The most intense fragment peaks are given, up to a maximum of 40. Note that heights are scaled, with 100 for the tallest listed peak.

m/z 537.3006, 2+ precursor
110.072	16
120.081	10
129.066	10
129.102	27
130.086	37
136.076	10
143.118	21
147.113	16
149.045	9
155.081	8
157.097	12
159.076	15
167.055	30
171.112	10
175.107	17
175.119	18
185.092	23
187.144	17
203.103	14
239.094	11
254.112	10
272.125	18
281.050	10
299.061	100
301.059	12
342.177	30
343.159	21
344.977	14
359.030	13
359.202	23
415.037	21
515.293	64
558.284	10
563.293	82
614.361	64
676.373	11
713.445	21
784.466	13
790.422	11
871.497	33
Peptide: TTSAVVGVPSR (confidence 0.99)
Precursor error: -1.0 ppm
Intensity explained: 37%
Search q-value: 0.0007
Protein: Secreted protein (PHATR_46711, B5Y3J5)
Protein positions: 184-194
Protein's organism: Phaeodactylum tricornutum
Observed mass: 1072.587 Da
Order not fixed by the main ion series: A4-V5, G7-V8, P9-S10
Fragment annotation: 175.119 y1, 359.202 y3, 515.293 y5, 614.361 y6, 784.466 y8, 871.497 y9, 203.103 b2, 342.177 y3-NH3, 185.092 b2-H2O, 272.125 b3-H2O, 343.159 b4-H2O, 175.107 a2

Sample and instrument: organism=Phaeodactylum tricornutum. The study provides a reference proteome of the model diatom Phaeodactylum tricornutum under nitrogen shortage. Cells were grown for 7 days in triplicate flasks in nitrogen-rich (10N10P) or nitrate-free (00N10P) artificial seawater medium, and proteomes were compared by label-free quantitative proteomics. Sample details: strain: Pt1 CCMP2561; material: cells; time: 7 days. Proteins were proteolysed with trypsin. Instrument = Q Exactive HF; fragmentation = HCD.